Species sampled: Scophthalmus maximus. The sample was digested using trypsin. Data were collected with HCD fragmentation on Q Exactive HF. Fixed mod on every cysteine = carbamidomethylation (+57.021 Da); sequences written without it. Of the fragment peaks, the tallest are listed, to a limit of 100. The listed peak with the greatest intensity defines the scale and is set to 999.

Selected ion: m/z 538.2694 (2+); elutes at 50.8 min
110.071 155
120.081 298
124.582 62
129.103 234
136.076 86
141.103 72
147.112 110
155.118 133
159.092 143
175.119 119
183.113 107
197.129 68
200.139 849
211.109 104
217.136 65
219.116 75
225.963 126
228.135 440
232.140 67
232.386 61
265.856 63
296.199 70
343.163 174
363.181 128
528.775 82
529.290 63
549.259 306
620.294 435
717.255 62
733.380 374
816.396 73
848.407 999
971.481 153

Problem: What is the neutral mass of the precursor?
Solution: 1074.524 Da, calculated as (m/z − 1.00728) × 2.

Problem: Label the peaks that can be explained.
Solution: imm(W) (159.092), y1 (175.119), a2 (200.139), b2-NH3 (211.109), b2 (228.135), y2 (232.140), b3 (343.163), y3 (363.181), y4 (549.259), y5 (620.294), y6 (733.380), y7 (848.407)

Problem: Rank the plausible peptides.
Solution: NLDLAWMGR
How sure: confident
Competing matches: -

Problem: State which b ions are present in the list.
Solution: b2 and b3.